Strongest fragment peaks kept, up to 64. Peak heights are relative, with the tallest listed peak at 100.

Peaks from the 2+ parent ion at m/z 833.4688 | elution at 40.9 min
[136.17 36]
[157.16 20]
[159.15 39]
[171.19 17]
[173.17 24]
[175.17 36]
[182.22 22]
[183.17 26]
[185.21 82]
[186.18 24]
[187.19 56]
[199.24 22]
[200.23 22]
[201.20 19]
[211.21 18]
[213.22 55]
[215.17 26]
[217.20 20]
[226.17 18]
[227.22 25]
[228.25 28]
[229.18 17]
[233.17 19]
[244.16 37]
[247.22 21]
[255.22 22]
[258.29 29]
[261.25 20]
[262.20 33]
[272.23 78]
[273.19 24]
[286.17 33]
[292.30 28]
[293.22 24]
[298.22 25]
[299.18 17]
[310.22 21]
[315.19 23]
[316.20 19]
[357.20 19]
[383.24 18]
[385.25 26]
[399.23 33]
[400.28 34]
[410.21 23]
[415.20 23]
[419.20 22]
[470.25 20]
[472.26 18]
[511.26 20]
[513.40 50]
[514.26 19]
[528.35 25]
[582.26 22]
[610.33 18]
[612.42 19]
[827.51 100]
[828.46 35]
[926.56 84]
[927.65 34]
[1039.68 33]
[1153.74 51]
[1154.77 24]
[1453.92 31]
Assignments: y1 +R at 175.17; y2 +P at 272.23; y3 +Q at 400.28; y4 +L at 513.40; y5 +V at 612.42; y7 +NT at 827.51; y8 +V at 926.56; y9 +L at 1039.68; y10 +N at 1153.74; y13 +GDQ at 1453.92; b2 +VL at 213.22; b4 +GD at 385.25; y1-H2O at 157.16; y2-NH3 at 255.22; y3-NH3 at 383.24; b6-NH3 at 610.33; a2 at 185.21; a4 at 357.20; y4+i at 514.26; y7+i at 828.46; y8+i at 927.65; y10+i at 1154.77
Peptide candidates:
  VLGDQNLVNTVLQPR (99%)
Modified residues: none | Calculated monoisotopic mass: 1664.9210 Da | Error: +1.2 ppm | Backbone bonds with an ion: 11 of 14 | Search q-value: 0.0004 | Observed mass: 1664.923 Da | Order not shown by the fragments: V1-L2, G3-D4, N9-T10

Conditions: Taxon: Apis mellifera. Experimental condition: material: hemocytes; extract: cell-surface tryptic shaving peptides. Peptides were generated by digestion with trypsin. Run on Orbitrap Exploris 240, fragmented with HCD. Fragments were measured at unit resolution, so match them within 0.5 m/z.